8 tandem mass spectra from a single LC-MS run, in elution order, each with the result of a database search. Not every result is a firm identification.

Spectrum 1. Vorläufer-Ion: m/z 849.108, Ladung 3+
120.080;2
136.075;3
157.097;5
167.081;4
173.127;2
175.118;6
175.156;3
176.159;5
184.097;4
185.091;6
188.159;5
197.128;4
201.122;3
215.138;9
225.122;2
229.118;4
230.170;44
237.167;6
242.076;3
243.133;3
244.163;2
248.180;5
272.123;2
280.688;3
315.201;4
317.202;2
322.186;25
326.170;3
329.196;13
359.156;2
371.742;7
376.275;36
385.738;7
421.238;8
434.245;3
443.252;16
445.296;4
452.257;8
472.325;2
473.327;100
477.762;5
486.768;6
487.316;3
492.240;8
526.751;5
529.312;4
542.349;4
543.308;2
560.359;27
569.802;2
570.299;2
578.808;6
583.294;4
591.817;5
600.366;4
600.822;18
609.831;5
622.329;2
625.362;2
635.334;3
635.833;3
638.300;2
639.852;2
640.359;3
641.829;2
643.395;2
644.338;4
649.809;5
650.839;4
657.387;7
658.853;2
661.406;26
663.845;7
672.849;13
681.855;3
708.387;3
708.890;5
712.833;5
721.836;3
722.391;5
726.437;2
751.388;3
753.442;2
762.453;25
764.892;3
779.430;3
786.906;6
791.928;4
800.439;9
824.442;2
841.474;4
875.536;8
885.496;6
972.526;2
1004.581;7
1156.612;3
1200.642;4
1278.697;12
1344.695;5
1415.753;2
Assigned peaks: 376.275 = y1 +K[+229.1629], 473.327 = y2 +P, 237.167 = y2^2, 560.359 = y3 +S, 661.406 = y4 +T, 762.453 = y5 +T, 875.536 = y6 +L, 1004.581 = y7 +E, 487.316 = b2 +[+229.1629]-TR, 244.163 = b2^2, 492.240 = b6^2, 649.809 = b9^2 +SID, 721.836 = b11^2 +SG, 542.349 = y3-H2O, 643.395 = y4-H2O, 657.387 = b4-H3PO4, 329.196 = b4-H3PO4^2, 385.738 = b5-H3PO4^2, 885.496 = b6-H3PO4, 443.252 = b6-H3PO4^2, 972.526 = b7-H3PO4, 486.768 = b7-H3PO4^2, 526.751 = b7-H2O^2, 543.308 = b8-H3PO4^2, 583.294 = b8-H2O^2, 1200.642 = b9-H3PO4, 600.822 = b9-H3PO4^2, 644.338 = b10-H3PO4^2, 1344.695 = b11-H3PO4, 672.849 = b11-H3PO4^2, 712.833 = b11-H2O^2, 722.391 = b12-H3PO4^2, 786.906 = b13-H3PO4^2, 157.097 = int(GV), 167.081 = int(SP-H2O), 173.127 = int(SI-CO), 185.091 = int(SP), 197.128 = int(LT-H2O), 201.122 = int(SI), 215.138 = int(LT), 225.122 = int(EL-H2O), 229.118 = int(ID), 243.133 = int(EL), 359.156 = int(DSGV), 230.170 = cleaved tag
Matches:
  [+229.1629]-TRTS[+79.9663]IDSIDSGVELTTSPK[+229.1629] (favoured)
  [+229.1629]-TRT[+79.9663]SIDSIDSGVELTTSPK[+229.1629] (outside chance)
Protein: Monocarboxylate transporter 7 (SLC16A6, O15403)
Residues: 231-249

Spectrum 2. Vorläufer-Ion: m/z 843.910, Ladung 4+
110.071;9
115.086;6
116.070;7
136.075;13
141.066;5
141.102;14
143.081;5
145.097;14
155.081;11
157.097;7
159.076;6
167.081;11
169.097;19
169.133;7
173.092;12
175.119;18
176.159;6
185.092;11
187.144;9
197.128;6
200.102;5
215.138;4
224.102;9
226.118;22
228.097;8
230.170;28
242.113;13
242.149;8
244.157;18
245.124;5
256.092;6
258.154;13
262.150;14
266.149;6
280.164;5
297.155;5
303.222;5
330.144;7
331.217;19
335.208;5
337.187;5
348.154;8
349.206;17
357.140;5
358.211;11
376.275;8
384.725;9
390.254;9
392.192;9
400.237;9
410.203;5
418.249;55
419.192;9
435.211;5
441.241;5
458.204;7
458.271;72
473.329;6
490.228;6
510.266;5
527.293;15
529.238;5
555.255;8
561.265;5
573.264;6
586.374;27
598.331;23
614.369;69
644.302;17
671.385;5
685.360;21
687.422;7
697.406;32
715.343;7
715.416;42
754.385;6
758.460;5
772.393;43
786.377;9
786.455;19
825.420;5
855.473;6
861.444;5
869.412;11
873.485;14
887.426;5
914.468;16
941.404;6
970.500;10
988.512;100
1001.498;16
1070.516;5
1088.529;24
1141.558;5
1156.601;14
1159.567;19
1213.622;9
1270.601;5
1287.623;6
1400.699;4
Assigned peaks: 175.119 = y1 +R, 262.150 = y2 +S, 458.271 = y4 +PV, 941.404 = y9, 331.217 = b1 +[+229.1629]-T, 418.249 = b2 +S, 614.369 = b4 +PV, 715.416 = b5 +T, 786.455 = b6 +A, 873.485 = b7 +S, 988.512 = b8 +D, 1156.601 = b10 +PA, 1213.622 = b11 +G, 245.124 = y2-NH3, 441.241 = y4-NH3, 527.293 = y5-H3PO4, 598.331 = y6-H3PO4, 685.360 = y7-H3PO4, 772.393 = y8-H3PO4, 914.468 = y10-H3PO4, 1001.498 = y11-H3PO4, 1088.529 = y12-H3PO4, 1159.567 = y13-H3PO4, 1287.623 = y14-H3PO4, 1400.699 = y15-H3PO4, 400.237 = b2-H2O, 697.406 = b5-H2O, 855.473 = b7-H2O, 970.500 = b8-H2O, 303.222 = a1, 390.254 = a2, 586.374 = a4, 687.422 = a5, 758.460 = a6, 115.086 = int(AA-CO), 141.066 = int(AS-H2O), 141.102 = int(PA-CO), 143.081 = int(AA), 145.097 = int(TA-CO), 155.081 = int(GP), 157.097 = int(SP-CO), 159.076 = int(AS), 167.081 = int(SP-H2O), 169.097 = int(PA), 169.133 = int(PV-CO), 173.092 = int(TA), 185.092 = int(SP), 187.144 = int(TL-CO), 197.128 = int(PV), 200.102 = int(QA), 215.138 = int(TL), 224.102 = int(GPS-H2O), 226.118 = int(PAG), 242.113 = int(GPS), 242.149 = int(LQ), 330.144 = int(PSY-H2O), 348.154 = int(PSY), 410.203 = int(PAGPS), 419.192 = int(PSYA), 490.228 = int(PSYAA), 561.265 = int(PSYAAA), 573.264 = int(PAGPSY), 136.075 = imm Y, 230.170 = cleaved tag
Matches:
  [+229.1629]-TSPVTASDPAGPSYAAATLQASSAASSAS[+79.9663]PVSR (secure)
Intensity explained: 79%
Protein: DNA repair protein XRCC1 (XRCC1, P18887)
Residues: 198-230
Order taken from the database: P3-V4, P9-A10, P12-A24, A25-S29, P30-V31

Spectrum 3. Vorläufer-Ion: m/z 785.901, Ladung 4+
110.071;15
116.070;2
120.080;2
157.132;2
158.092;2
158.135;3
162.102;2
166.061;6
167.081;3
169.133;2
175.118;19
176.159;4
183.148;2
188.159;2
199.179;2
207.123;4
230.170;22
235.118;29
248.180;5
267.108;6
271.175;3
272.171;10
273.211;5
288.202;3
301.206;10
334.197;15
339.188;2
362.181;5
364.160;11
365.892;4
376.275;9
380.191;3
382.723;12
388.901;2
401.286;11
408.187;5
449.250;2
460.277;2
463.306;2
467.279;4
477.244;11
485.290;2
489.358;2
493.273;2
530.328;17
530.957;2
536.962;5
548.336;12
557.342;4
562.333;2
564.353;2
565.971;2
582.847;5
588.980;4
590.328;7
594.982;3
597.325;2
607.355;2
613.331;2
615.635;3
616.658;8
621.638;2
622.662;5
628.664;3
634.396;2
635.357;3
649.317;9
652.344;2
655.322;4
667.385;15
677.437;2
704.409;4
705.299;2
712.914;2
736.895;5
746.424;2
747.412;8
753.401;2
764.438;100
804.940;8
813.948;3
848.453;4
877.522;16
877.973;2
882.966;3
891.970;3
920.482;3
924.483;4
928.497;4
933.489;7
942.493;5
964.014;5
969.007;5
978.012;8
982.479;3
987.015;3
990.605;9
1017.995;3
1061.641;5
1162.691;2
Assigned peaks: 175.118 = y1 +R, 288.202 = y2 +I, 401.286 = y3 +L, 530.328 = y4 +E, 667.385 = y5 +H, 334.197 = y5^2, 764.438 = y6 +P, 382.723 = y6^2, 877.522 = y7 +I, 990.605 = y8 +I, 1061.641 = y9 +A, 1162.691 = y10 +T, 301.206 = b1 +[+229.1629]-A, 597.325 = b6^2, 158.092 = y1-NH3, 271.175 = y2-NH3, 746.424 = y6-H2O, 747.412 = y6-NH3, 467.279 = b3-H3PO4, 548.336 = b6-H3PO4^2, 712.914 = b9-H3PO4^2, 813.948 = b11-H3PO4^2, 273.211 = a1, 207.123 = int(PH-CO), 235.118 = int(PH), 267.108 = int(HE), 362.181 = int(HEL-H2O), 364.160 = int(PHE), 380.191 = int(HEL), 477.244 = int(IPHE), 493.273 = int(HELI), 590.328 = int(PHELI), 110.071 = imm H, 230.170 = cleaved tag
Matches:
  [+229.1629]-APS[+79.9663]RK[+229.1629]DSLESDS[+79.9663]STAIIPHELIR (outside chance)
  [+229.1629]-APS[+79.9663]RK[+229.1629]DSLESDSS[+79.9663]TAIIPHELIR (outside chance)
  [+229.1629]-APS[+79.9663]RK[+229.1629]DSLES[+79.9663]DSSTAIIPHELIR (outside chance)
  [+229.1629]-APSRK[+229.1629]DS[+79.9663]LESDS[+79.9663]STAIIPHELIR (outside chance)

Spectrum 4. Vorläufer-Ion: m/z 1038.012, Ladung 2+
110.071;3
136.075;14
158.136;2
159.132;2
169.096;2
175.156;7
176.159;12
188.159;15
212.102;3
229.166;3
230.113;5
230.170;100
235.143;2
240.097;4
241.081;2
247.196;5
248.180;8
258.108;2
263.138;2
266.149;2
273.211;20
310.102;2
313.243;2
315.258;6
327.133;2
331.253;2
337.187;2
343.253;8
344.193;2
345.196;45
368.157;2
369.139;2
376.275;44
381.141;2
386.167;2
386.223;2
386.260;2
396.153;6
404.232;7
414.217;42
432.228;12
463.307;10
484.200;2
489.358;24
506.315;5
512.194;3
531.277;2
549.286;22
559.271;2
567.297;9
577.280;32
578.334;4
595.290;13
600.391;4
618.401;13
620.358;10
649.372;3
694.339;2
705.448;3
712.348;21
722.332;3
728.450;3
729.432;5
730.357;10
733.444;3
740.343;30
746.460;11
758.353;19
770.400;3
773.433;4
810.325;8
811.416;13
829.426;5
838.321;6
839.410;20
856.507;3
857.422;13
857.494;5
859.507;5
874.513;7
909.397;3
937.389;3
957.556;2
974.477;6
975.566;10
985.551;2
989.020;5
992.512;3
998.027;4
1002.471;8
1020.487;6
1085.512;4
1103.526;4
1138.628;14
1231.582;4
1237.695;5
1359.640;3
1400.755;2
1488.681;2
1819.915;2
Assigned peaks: 376.275 = y1 +K[+229.1629], 489.358 = y2 +L, 618.401 = y3 +E, 746.460 = y4 +Q, 874.513 = y5 +Q, 975.566 = y6 +T, 1138.628 = y7 +Y, 1237.695 = y8 +V, 1400.755 = y9 +Y, 345.196 = b1 +[+229.1629]-D, 512.194 = b2 +S[+79.9663], 838.321 = b4 +YY, 937.389 = b5 +V, 600.391 = y3-H2O, 728.450 = y4-H2O, 729.432 = y4-NH3, 856.507 = y5-H2O, 857.494 = y5-NH3, 957.556 = y6-H2O, 414.217 = b2-H3PO4, 577.280 = b3-H3PO4, 740.343 = b4-H3PO4, 839.410 = b5-H3PO4, 1002.471 = b6-H3PO4, 1103.526 = b7-H3PO4, 1231.582 = b8-H3PO4, 1359.640 = b9-H3PO4, 1488.681 = b10-H3PO4, 484.200 = a2, 810.325 = a4, 909.397 = a5, 989.020 = precursor-H3PO4^2, 212.102 = int(TQ-H2O), 230.113 = int(TQ), 235.143 = int(YV-CO), 240.097 = int(QE-H2O), 258.108 = int(QE), 263.138 = int(YV), 327.133 = int(YY), 368.157 = int(QQE-H2O), 386.167 = int(QQE), 136.075 = imm Y, 230.170 = cleaved tag
Matches:
  [+229.1629]-DS[+79.9663]YYVYTQQELK[+229.1629] (secure)
Intensity explained: 59%
Protein: Dedicator of cytokinesis protein 5 (DOCK5, Q9H7D0)
Residues: 1286-1297
Order taken from the database: none

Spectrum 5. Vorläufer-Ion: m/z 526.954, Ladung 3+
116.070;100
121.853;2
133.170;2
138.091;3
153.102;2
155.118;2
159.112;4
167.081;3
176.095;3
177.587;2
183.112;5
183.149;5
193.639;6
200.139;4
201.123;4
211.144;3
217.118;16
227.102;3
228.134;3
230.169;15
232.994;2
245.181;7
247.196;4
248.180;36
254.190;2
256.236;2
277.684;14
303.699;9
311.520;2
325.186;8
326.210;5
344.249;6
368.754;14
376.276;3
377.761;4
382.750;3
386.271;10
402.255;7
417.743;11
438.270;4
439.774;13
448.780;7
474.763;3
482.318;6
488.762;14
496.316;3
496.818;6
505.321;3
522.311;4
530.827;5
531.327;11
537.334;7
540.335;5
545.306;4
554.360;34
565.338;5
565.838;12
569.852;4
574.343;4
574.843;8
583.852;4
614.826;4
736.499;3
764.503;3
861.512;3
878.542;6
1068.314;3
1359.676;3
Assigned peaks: 116.070 = y1 +P, 217.118 = y2 +T, 386.271 = b1 +[+229.1629]-R, 193.639 = b1^2, 488.762 = b6^2, 545.306 = b7^2 +L, 554.360 = b3-H3PO4, 277.684 = b3-H3PO4^2, 326.210 = b4-H3PO4^2, 764.503 = b5-H3PO4, 382.750 = b5-H3PO4^2, 878.542 = b6-H3PO4, 439.774 = b6-H3PO4^2, 496.316 = b7-H3PO4^2, 183.112 = int(LS-H2O), 183.149 = int(PL-CO), 200.139 = int(LN-CO), 201.123 = int(LS), 211.144 = int(PL), 228.134 = int(LN), 325.186 = int(PLN), 438.270 = int(PLNL), 230.169 = cleaved tag
Matches:
  [+229.1629]-RVS[+79.9663]PLNLSSVTP (secure)
Intensity explained: 54%
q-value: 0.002
Protein: Cell division cycle protein 23 homolog (CDC23, Q9UJX2)
Residues: 586-597
Order taken from the database: V2-N6, S8-V10

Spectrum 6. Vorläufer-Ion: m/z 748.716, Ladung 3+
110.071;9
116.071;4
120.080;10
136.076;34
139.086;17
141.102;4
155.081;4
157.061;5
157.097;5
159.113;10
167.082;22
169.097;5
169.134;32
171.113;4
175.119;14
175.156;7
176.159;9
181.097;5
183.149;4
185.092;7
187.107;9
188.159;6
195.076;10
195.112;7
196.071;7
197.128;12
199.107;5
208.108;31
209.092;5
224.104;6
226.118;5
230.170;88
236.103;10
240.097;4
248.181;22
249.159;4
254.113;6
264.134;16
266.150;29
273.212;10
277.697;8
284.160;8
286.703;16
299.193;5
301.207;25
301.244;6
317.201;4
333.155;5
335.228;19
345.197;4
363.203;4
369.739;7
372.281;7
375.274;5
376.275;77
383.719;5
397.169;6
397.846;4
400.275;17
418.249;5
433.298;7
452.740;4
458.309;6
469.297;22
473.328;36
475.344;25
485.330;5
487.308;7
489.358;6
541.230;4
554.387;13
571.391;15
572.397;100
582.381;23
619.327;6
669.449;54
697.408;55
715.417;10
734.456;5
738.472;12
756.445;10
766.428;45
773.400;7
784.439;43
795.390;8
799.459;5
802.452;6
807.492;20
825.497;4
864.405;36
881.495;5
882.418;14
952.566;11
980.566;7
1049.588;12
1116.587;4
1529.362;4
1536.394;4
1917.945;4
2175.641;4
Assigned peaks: 376.275 = y1 +K[+229.1629], 475.344 = y2 +V, 572.397 = y3 +P, 286.703 = y3^2, 669.449 = y4 +P, 335.228 = y4^2, 301.207 = b1 +[+229.1629]-A, 400.275 = b2 +V, 795.390 = b5 +S[+79.9663]LD, 882.418 = b6 +S, 554.387 = y3-H2O, 738.472 = y5-H3PO4, 369.739 = y5-H3PO4^2, 825.497 = y6-H3PO4, 469.297 = b3-H3PO4, 582.381 = b4-H3PO4, 697.408 = b5-H3PO4, 784.439 = b6-H3PO4, 864.405 = b6-H2O, 881.495 = b7-H3PO4, 980.566 = b8-H3PO4, 273.212 = a1, 372.281 = a2, 157.097 = int(VG), 159.113 = int(VS-CO), 167.082 = int(SP-H2O), 169.097 = int(VS-H2O), 169.134 = int(PV-CO), 185.092 = int(SP), 187.107 = int(VS), 195.112 = int(PP), 197.128 = int(PV), 266.150 = int(SPV-H2O), 284.160 = int(SPV), 230.170 = cleaved tag
Matches:
  [+229.1629]-AVS[+79.9663]LDSPVSVGSS[+79.9663]PPVK[+229.1629] (probable)
  [+229.1629]-AVSLDS[+79.9663]PVSVGSS[+79.9663]PPVK[+229.1629] (outside chance)
Intensity explained: 59%
Protein: Nuclear receptor coactivator 3 (NCOA3, Q9Y6Q9)
Residues: 855-871
Order taken from the database: S3-D5, P7-S13

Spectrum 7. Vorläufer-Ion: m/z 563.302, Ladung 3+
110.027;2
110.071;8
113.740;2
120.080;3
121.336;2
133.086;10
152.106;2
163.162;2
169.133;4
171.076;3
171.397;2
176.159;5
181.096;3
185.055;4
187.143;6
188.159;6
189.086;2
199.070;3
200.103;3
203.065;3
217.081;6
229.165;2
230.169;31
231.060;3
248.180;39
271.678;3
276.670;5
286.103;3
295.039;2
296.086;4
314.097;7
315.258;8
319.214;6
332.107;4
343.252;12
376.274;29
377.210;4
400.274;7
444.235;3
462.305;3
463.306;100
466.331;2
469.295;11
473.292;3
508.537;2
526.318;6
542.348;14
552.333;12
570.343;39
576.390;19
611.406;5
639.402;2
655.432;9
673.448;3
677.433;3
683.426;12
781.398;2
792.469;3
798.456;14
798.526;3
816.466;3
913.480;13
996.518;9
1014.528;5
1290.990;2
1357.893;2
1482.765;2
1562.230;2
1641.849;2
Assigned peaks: 376.274 = y1 +K[+229.1629], 463.306 = y2 +S, 576.390 = y3 +I, 677.433 = y4 +T, 792.469 = y5 +D, 343.252 = b1 +[+229.1629]-I, 400.274 = b2 +G, 781.398 = b5 +S[+79.9663]TI, 469.295 = b3-H3PO4, 570.343 = b4-H3PO4, 683.426 = b5-H3PO4, 798.456 = b6-H3PO4, 913.480 = b7-H3PO4, 1014.528 = b8-H3PO4, 315.258 = a1, 189.086 = int(DT-CO), 199.070 = int(DT-H2O), 203.065 = int(DD-CO), 217.081 = int(DT), 231.060 = int(DD), 314.097 = int(DDT-H2O), 332.107 = int(DDT), 230.169 = cleaved tag
Matches:
  [+229.1629]-IGS[+79.9663]TIDDTISK[+229.1629] (favoured)
  [+229.1629]-IGST[+79.9663]IDDTISK[+229.1629] (outside chance)
Protein: Clathrin interactor 1 (CLINT1, Q14677)
Residues: 208-218

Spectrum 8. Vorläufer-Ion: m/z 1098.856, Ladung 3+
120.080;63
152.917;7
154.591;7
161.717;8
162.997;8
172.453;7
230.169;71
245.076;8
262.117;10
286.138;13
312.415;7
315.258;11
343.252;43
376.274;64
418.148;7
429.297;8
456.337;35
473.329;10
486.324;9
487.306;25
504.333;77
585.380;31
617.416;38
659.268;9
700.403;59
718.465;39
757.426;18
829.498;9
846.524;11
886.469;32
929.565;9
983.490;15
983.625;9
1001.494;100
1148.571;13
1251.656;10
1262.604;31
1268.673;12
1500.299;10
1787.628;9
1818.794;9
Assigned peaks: 376.274 = y1 +K[+229.1629], 504.333 = y2 +Q, 617.416 = y3 +I, 718.465 = y4 +T, 846.524 = y5 +Q, 343.252 = b1 +[+229.1629]-L, 456.337 = b2 +L, 585.380 = b3 +E, 700.403 = b4 +D, 757.426 = b5 +G, 886.469 = b6 +E, 1001.494 = b7 +D, 1148.571 = b8 +F, 1262.604 = b9 +N, 486.324 = y2-H2O, 487.306 = y2-NH3, 829.498 = y5-NH3, 929.565 = y6-CH4SO, 983.490 = b7-H2O, 315.258 = a1, 245.076 = int(ED), 262.117 = int(FN), 286.138 = int(LGD), 120.080 = imm F, 230.169 = cleaved tag
Matches:
  [+229.1629]-LLEDGEDFNLGDALDS[+79.9663]SNSM[+15.9949]QTIQK[+229.1629] (outside chance)
  [+229.1629]-LLEDGEDFNLGDALDSS[+79.9663]NSM[+15.9949]QTIQK[+229.1629] (outside chance)
  [+229.1629]-LLEDGEDFNLGDALDSSNS[+79.9663]M[+15.9949]QTIQK[+229.1629] (outside chance)
Protein: Keratin, type I cytoskeletal 18 (KRT18, P05783)
Residues: 383-407

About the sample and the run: The sample was sourced from Homo sapiens. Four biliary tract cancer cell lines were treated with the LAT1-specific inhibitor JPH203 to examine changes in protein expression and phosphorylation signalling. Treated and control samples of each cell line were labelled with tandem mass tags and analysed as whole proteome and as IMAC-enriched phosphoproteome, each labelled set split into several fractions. Experimental condition: strain: KKU-100; material: biliary tract cancer cells; extract: IMAC phosphopeptide enrichment. Proteolysis: trypsin. Source instrument: Q Exactive.